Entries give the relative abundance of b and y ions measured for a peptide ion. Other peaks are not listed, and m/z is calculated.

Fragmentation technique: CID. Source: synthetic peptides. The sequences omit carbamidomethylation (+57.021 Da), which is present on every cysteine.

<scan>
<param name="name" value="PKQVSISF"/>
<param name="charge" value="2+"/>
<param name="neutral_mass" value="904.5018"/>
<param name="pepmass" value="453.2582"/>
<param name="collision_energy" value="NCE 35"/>
<productMz>166.09 226.15 253.12 327.20 354.21 366.20 370.72 404.73 540.31 552.30 653.40 680.36 740.43 808.46</productMz>
<RelativeIntensity>36 10 100 2 7 13 15 2 14 4 79 7 32 5</RelativeIntensity>
<ann>"y1" "b2" "y2" "b6^2" "b3" "y3" "b7^2" "y7^2" "b5" "y5" "b6" "y6" "b7" "y7"</ann>
</scan>

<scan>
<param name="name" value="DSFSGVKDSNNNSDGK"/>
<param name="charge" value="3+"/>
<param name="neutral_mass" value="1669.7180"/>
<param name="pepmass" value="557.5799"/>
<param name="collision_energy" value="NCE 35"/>
<productMz>203.07 204.13 350.13 374.66 406.19 418.18 418.69 437.17 462.21 475.69 494.19 519.23 520.24 539.74 576.25 589.28 593.26 617.79 633.27 634.28 661.30 676.79 734.84 748.32 762.81 778.35 836.38 950.38</productMz>
<RelativeIntensity>8 4 5 3 5 2 7 11 2 4 2 6 7 36 4 15 4 43 3 6 84 1 100 3 1 2 1 2</RelativeIntensity>
<ann>"b2" "y2" "b3" "y7^2" "y4" "y8^2" "b8^2" "b4" "b9^2" "y9^2" "b5" "b10^2" "y5" "y10^2" "b11^2" "y11^2" "b6" "y12^2" "b12^2" "y6" "y13^2" "b13^2" "y14^2" "y7" "b15^2" "y15^2" "b8" "y9"</ann>
</scan>

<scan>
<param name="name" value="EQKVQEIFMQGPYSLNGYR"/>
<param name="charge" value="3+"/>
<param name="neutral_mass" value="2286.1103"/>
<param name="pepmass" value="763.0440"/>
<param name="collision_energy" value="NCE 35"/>
<productMz>258.11 338.18 371.69 395.20 428.23 485.27 501.77 509.25 513.75 567.29 577.78 613.33 622.33 631.32 643.30 659.83 708.35 709.36 716.84 742.37 773.38 789.88 833.40 837.90 855.46 872.43 889.94 901.93 946.96 951.46 969.48 1002.53 1015.51 1026.50 1057.01 1133.57 1154.56 1261.62 1285.60 1318.65 1432.67</productMz>
<RelativeIntensity>3 7 5 20 7 92 12 28 67 18 18 13 32 57 65 48 17 38 100 17 7 18 18 82 33 13 37 12 10 5 50 27 12 85 12 18 18 22 7 20 3</RelativeIntensity>
<ann>"b2" "y2" "b6^2" "y3" "b7^2" "b4" "b8^2" "y4" "y9^2" "b9^2" "y10^2" "b5" "y5" "b10^2" "y11^2" "b11^2" "b12^2" "y6" "y12^2" "b6" "y13^2" "b13^2" "b14^2" "y14^2" "b7" "y7" "b15^2" "y15^2" "b16^2" "y16^2" "y8" "b8" "y17^2" "y9" "b18^2" "b9" "y10" "b10" "y11" "b11" "y12"</ann>
</scan>

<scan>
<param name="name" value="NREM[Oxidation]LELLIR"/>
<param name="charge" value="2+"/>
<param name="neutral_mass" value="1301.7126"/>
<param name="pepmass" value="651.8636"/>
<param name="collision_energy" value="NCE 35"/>
<productMz>271.15 288.20 400.19 401.29 451.72 508.27 514.37 547.23 564.81 594.84 643.41 756.50 789.36 902.44 903.53 1015.52 1032.58 1128.61</productMz>
<RelativeIntensity>5 3 4 3 2 3 27 1 2 3 100 4 15 6 5 9 6 10</RelativeIntensity>
<ann>"b2" "y2" "b3" "y3" "b7^2" "b8^2" "y4" "b4" "b9^2" "y9^2" "y5" "y6" "b6" "b7" "y7" "b8" "y8" "b9"</ann>
</scan>

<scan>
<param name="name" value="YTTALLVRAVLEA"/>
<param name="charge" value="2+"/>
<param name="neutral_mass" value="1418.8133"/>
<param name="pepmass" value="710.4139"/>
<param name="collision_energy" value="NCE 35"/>
<productMz>219.10 332.18 366.17 431.25 437.20 495.29 502.29 544.83 550.29 578.36 601.37 628.88 658.39 663.37 665.89 757.46 762.44 870.54 918.54 983.62 989.58 1054.66 1088.65 1155.71 1201.73</productMz>
<RelativeIntensity>3 24 2 3 4 5 6 16 7 2 24 7 25 9 100 17 9 13 11 4 9 3 87 4 41</RelativeIntensity>
<ann>"y2" "y3" "b3" "y4" "b4" "b9^2" "y5" "b10^2" "b5" "y11^2" "b11^2" "y12^2" "y6" "b6" "b12^2" "y7" "b7" "y8" "b8" "y9" "b9" "y10" "b10" "y11" "b11"</ann>
</scan>

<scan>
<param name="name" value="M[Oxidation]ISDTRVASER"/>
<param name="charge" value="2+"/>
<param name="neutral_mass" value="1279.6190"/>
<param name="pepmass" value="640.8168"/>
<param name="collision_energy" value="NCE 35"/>
<productMz>261.13 359.20 391.19 410.21 445.72 462.23 463.19 467.24 489.24 510.76 553.76 561.30 567.30 720.33 818.45 819.40 890.44 1106.51</productMz>
<RelativeIntensity>2 1 2 100 2 4 4 2 1 2 2 6 3 2 7 3 2 11</RelativeIntensity>
<ann>"b2" "y6^2" "y3" "b7^2" "b8^2" "y4" "b4" "y8^2" "b9^2" "y9^2" "b10^2" "y5" "y10^2" "b6" "y7" "b7" "b8" "b10"</ann>
</scan>

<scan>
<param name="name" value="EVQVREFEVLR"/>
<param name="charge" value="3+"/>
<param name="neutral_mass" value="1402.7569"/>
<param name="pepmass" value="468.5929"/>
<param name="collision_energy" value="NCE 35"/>
<productMz>175.12 194.14 229.12 258.66 288.20 332.19 357.18 387.27 474.77 516.31 524.30 588.33 663.38 792.43</productMz>
<RelativeIntensity>3 1 2 3 10 10 1 33 100 40 50 30 12 3</RelativeIntensity>
<ann>"y1" "y3^2" "b2" "y4^2" "y2" "y5^2" "b3" "y3" "y7^2" "y4" "y8^2" "y9^2" "y5" "y6"</ann>
</scan>

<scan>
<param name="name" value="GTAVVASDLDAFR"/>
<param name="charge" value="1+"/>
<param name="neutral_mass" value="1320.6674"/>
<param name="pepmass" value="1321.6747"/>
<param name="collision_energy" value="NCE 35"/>
<productMz>393.22 428.25 499.29 508.25 586.32 621.34 701.35 736.36 814.43 823.39 894.43 929.46 993.50 1000.49 1092.57 1147.56 1163.61 1264.65</productMz>
<RelativeIntensity>41 1 1 4 1 100 3 8 2 6 8 3 6 3 7 3 11 2</RelativeIntensity>
<ann>"y3" "b5" "b6" "y4" "b7" "y5" "b8" "y6" "b9" "y7" "y8" "b10" "y9" "b11" "y10" "b12" "y11" "y12"</ann>
</scan>

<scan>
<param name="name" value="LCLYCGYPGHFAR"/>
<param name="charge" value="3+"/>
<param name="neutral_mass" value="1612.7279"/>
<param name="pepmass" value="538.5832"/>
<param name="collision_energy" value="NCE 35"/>
<productMz>246.16 265.65 274.12 342.68 387.21 393.22 424.21 452.72 530.28 532.74 587.30 614.27 670.81 684.36 710.30 750.83 767.32 904.44 930.38</productMz>
<RelativeIntensity>2 1 13 9 5 2 1 4 2 6 1 35 100 14 1 18 4 2 2</RelativeIntensity>
<ann>"y2" "y4^2" "b2" "y6^2" "b3" "y3" "y7^2" "y8^2" "y4" "y9^2" "y5" "y10^2" "y11^2" "y6" "b5" "y12^2" "b6" "y8" "b7"</ann>
</scan>

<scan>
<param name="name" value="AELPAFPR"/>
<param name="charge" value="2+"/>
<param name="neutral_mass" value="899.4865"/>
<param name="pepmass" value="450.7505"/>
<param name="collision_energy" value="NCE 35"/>
<productMz>201.09 272.17 294.17 314.17 350.71 419.24 482.26 490.28 587.33 629.33 700.41</productMz>
<RelativeIntensity>26 4 21 43 44 3 2 2 100 4 20</RelativeIntensity>
<ann>"b2" "y2" "y5^2" "b3" "y6^2" "y3" "b5" "y4" "y5" "b6" "y6"</ann>
</scan>

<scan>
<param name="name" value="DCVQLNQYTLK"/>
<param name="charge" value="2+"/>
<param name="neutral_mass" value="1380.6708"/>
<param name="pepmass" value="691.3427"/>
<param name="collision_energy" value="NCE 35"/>
<productMz>260.20 276.06 361.24 375.13 503.19 504.28 524.31 553.81 616.28 633.83 652.37 730.32 766.41 858.38 879.49 1007.55 1021.44 1106.62 1122.49 1235.57</productMz>
<RelativeIntensity>10 26 24 26 19 5 38 14 55 14 33 10 100 21 83 100 17 45 10 14</RelativeIntensity>
<ann>"y2" "b2" "y3" "b3" "b4" "y8^2" "y4" "y9^2" "b5" "y10^2" "y5" "b6" "y6" "b7" "y7" "y8" "b8" "y9" "b9" "b10"</ann>
</scan>

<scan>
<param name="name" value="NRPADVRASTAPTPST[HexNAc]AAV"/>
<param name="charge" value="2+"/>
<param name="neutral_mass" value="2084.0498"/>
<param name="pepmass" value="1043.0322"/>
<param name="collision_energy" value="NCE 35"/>
<productMz>439.24 554.27 564.29 651.32 653.34 716.87 761.39 880.47 907.96 948.97 986.01 1017.51 1205.59 1432.73 1521.78 1531.80 1646.82 1814.91</productMz>
<RelativeIntensity>3 77 2 1 4 2 3 2 3 6 3 2 1 4 1 100 1 4</RelativeIntensity>
<ann>"b4" "b5" "y4" "y5" "b6" "y13^2" "b15^2" "b8" "y17^2" "b17^2" "y18^2" "y9" "y11" "y13" "b15" "y14" "y15" "y17"</ann>
</scan>

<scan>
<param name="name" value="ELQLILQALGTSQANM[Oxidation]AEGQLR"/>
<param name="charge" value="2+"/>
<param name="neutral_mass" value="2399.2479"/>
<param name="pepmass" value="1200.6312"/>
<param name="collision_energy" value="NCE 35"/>
<productMz>473.28 484.28 597.36 602.33 673.36 710.44 781.88 820.40 838.50 902.45 909.54 934.44 1005.48 1015.54 1022.62 1079.65 1133.54 1136.11 1180.69 1220.57 1267.73 1321.62 1378.64 1395.78 1466.82 1491.72 1562.76 1580.86 1690.82 1727.90 1798.94 1803.90 1916.99 1927.98 1985.00</productMz>
<RelativeIntensity>15 3 8 10 12 8 10 11 7 2 32 33 43 2 45 20 29 3 18 41 2 31 100 6 19 32 26 5 10 7 5 11 3 10 2</RelativeIntensity>
<ann>"y4" "b4" "b5" "y5" "y6" "b6" "y15^2" "y7" "b7" "y17^2" "b8" "y8" "y9" "y19^2" "b9" "b10" "y10" "y21^2" "b11" "y11" "b12" "y12" "y13" "b13" "b14" "y14" "y15" "b15" "y16" "b16" "b17" "y17" "y18" "b18" "b19"</ann>
</scan>

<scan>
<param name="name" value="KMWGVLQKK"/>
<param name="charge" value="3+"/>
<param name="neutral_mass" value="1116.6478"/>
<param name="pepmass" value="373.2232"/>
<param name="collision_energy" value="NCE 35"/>
<productMz>130.57 147.11 202.14 258.68 260.14 275.21 308.21 336.72 403.27 429.76 446.22 486.28 495.28 503.24 516.35 602.31 615.42 672.44 715.40</productMz>
<RelativeIntensity>3 4 1 24 1 6 2 3 17 32 1 27 100 10 32 11 1 6 1</RelativeIntensity>
<ann>"b2^2" "y1" "y3^2" "y4^2" "b2" "y2" "y5^2" "y6^2" "y3" "y7^2" "b3" "b8^2" "y8^2" "b4" "y4" "b5" "y5" "y6" "b6"</ann>
</scan>